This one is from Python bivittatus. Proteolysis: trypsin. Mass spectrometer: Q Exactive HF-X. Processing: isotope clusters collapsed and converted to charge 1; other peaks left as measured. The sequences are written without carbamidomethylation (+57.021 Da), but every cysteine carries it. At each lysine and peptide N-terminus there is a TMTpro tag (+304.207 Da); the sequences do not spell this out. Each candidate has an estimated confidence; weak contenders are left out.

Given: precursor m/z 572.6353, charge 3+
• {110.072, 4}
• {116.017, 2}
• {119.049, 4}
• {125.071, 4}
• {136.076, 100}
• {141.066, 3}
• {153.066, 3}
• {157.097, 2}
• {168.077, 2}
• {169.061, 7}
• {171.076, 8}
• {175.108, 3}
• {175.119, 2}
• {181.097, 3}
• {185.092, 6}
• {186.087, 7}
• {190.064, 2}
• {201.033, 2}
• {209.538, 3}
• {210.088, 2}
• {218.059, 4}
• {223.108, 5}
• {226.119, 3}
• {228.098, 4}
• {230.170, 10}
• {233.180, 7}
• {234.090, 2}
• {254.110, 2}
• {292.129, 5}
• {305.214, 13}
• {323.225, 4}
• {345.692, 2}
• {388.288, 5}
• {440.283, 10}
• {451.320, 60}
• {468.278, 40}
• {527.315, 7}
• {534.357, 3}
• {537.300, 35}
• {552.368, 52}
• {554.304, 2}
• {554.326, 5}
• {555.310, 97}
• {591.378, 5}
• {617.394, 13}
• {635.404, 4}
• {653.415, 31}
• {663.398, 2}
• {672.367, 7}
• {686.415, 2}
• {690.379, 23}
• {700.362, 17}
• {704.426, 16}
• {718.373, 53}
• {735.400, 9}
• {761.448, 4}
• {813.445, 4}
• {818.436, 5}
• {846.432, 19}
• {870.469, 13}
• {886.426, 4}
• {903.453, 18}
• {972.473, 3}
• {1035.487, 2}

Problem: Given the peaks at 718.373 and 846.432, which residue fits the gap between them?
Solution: The spacing of 128.059 matches glutamine (Q), whose residue mass is 128.059.

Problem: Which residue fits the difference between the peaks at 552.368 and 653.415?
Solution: A difference of 101.047 is observed; it matches threonine (T), residue mass 101.048.

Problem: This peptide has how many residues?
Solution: 9 residues long.

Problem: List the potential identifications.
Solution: YSYQGCTTK
Chance of being right: 0.99

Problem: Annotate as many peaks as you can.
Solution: 451.32 is y1 +K, 552.37 is y2 +T, 653.42 is y3 +T, 813.45 is y4 +C, 870.47 is y5 +G, 468.28 is b1 +Y, 555.31 is b2 +S, 718.37 is b3 +Y, 846.43 is b4 +Q, 903.45 is b5 +G, 534.36 is y2-H2O, 635.40 is y3-H2O, 537.30 is b2-H2O, 700.36 is b3-H2O, 886.43 is b5-NH3, 440.28 is a1, 527.32 is a2, 690.38 is a3, 818.44 is a4, 186.09 is QG internal, 190.06 is GC-CO internal, 218.06 is GC internal, 292.13 is YQ internal, 136.08 is imm(Y), 305.21 is cleaved tag

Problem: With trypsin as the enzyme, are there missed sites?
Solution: Zero.

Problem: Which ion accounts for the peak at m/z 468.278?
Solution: Ion: b1. m/z: 468.278. Corresponds to the first residue (Y), charge 1+.

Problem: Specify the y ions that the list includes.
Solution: y1, y2, y3, y4 and y5.

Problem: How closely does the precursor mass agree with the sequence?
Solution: Against the calculated m/z of 572.6355, the error is -0.3 ppm.